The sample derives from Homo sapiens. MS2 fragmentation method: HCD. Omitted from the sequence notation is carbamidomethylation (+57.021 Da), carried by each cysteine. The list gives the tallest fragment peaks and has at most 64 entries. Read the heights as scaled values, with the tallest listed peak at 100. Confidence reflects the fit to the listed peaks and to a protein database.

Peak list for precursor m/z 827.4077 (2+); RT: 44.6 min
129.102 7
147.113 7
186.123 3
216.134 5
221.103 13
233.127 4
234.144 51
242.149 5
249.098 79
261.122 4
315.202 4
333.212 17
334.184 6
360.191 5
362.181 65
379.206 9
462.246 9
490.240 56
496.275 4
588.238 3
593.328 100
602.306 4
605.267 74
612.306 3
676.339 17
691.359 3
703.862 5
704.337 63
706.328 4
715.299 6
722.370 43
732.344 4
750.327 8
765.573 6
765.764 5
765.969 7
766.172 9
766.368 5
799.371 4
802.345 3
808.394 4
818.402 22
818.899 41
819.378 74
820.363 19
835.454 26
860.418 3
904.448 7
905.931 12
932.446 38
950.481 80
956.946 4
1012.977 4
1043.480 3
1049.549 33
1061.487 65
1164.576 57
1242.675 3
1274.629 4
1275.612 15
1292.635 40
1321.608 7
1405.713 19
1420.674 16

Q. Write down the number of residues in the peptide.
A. It contains 14 residues.

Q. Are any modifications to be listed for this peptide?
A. Yes. Mods: cyclisation to pyroglutamate on the N-terminus.

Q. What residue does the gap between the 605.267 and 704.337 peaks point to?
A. The distance between the peaks is 99.070, which fits the residue mass of valine (V), 99.068.

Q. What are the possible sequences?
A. [-17.0265]-QHLQDVDIEPYVSK, 0.99

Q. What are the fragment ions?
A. y1-18 (129.10) | y1 (147.11) | y2-18 (216.13) | a2 (221.10) | int PY-28 (233.13) | y2 (234.14) | int LQ (242.15) | b2 (249.10) | int PY (261.12) | y3-18 (315.20) | y3 (333.21) | a3 (334.18) | int PYV (360.19) | b3 (362.18) | int HLQ (379.21) | a4 (462.25) | b4 (490.24) | y4 (496.28) | b5-17 (588.24) | y5 (593.33) | b5 (605.27) | a6 (676.34) | b6 (704.34) | y6 (722.37) | precursor-18(2+) (818.40) | precursor-17(2+) (818.90) | y7 (835.45) | a8 (904.45) | b8 (932.45) | y8 (950.48) | b9-18 (1043.48) | y9 (1049.55) | b9 (1061.49) | y10 (1164.58) | y11-18 (1274.63) | y11-17 (1275.61) | y11 (1292.64) | b11 (1321.61) | y12 (1405.71) | b12 (1420.67)

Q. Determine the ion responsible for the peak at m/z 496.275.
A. The signal at m/z 496.275 is annotated y4: the last 4 residues (YVSK), charge 1+.

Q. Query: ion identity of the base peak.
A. That peak, m/z 593.328, is y5: the last 5 residues (PYVSK), charge 1+.

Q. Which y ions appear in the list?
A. y1, y2, y3, y4, y5, y6, y7, y8, y9, y10, y11 and y12.